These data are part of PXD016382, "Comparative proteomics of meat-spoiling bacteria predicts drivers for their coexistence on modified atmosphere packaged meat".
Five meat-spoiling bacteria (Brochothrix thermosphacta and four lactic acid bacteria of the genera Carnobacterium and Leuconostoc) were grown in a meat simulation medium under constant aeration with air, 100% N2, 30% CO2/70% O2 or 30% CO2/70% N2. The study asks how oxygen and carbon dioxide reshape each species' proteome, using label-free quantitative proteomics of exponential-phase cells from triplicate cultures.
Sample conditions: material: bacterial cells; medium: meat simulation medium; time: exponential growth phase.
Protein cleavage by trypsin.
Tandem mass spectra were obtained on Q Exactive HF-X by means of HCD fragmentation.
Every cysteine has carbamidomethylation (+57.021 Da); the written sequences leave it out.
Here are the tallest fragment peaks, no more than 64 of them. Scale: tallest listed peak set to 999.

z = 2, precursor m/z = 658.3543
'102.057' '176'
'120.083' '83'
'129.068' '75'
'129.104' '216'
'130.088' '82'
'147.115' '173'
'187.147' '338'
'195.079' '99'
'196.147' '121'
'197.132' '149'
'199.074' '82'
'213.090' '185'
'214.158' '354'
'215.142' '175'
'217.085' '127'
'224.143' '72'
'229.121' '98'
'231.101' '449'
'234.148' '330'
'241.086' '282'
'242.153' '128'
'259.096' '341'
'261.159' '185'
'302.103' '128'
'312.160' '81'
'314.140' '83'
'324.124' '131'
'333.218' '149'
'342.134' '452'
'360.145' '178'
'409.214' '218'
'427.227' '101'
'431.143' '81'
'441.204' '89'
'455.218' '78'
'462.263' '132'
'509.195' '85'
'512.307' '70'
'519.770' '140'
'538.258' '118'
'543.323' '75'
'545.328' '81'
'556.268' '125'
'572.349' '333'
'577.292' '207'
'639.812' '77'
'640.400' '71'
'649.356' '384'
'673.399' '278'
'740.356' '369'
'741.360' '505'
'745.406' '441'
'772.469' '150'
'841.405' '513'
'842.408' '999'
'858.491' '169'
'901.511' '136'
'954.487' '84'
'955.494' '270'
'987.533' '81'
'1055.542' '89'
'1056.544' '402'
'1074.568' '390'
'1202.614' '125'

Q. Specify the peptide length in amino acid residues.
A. The peptide has 12 residues.

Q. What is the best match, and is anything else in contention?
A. LN[+0.9840]GEEVTPTINK
Est. probability: 0.99

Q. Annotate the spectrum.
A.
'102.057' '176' [E immonium]
'120.083' '83' [n/a]
'129.068' '75' [n/a]
'129.104' '216' [y1-H2O]
'130.088' '82' [y1-NH3]
'147.115' '173' [y1]
'187.147' '338' [n/a]
'195.079' '99' [n/a]
'196.147' '121' [n/a]
'197.132' '149' [n/a]
'199.074' '82' [n/a]
'213.090' '185' [n/a]
'214.158' '354' [n/a]
'215.142' '175' [n/a]
'217.085' '127' [n/a]
'224.143' '72' [n/a]
'229.121' '98' [b2]
'231.101' '449' [n/a]
'234.148' '330' [n/a]
'241.086' '282' [n/a]
'242.153' '128' [n/a]
'259.096' '341' [n/a]
'261.159' '185' [y2]
'302.103' '128' [n/a]
'312.160' '81' [n/a]
'314.140' '83' [n/a]
'324.124' '131' [n/a]
'333.218' '149' [n/a]
'342.134' '452' [n/a]
'360.145' '178' [n/a]
'409.214' '218' [n/a]
'427.227' '101' [n/a]
'431.143' '81' [n/a]
'441.204' '89' [n/a]
'455.218' '78' [n/a]
'462.263' '132' [n/a]
'509.195' '85' [n/a]
'512.307' '70' [n/a]
'519.770' '140' [n/a]
'538.258' '118' [n/a]
'543.323' '75' [n/a]
'545.328' '81' [n/a]
'556.268' '125' [n/a]
'572.349' '333' [y5]
'577.292' '207' [n/a]
'639.812' '77' [n/a]
'640.400' '71' [n/a]
'649.356' '384' [n/a]
'673.399' '278' [y6]
'740.356' '369' [n/a]
'741.360' '505' [n/a]
'745.406' '441' [n/a]
'772.469' '150' [y7]
'841.405' '513' [b8]
'842.408' '999' [n/a]
'858.491' '169' [n/a]
'901.511' '136' [y8]
'954.487' '84' [n/a]
'955.494' '270' [n/a]
'987.533' '81' [n/a]
'1055.542' '89' [b10]
'1056.544' '402' [n/a]
'1074.568' '390' [n/a]
'1202.614' '125' [y11]

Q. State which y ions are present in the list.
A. y1, y2, y5, y6, y7, y8 and y11.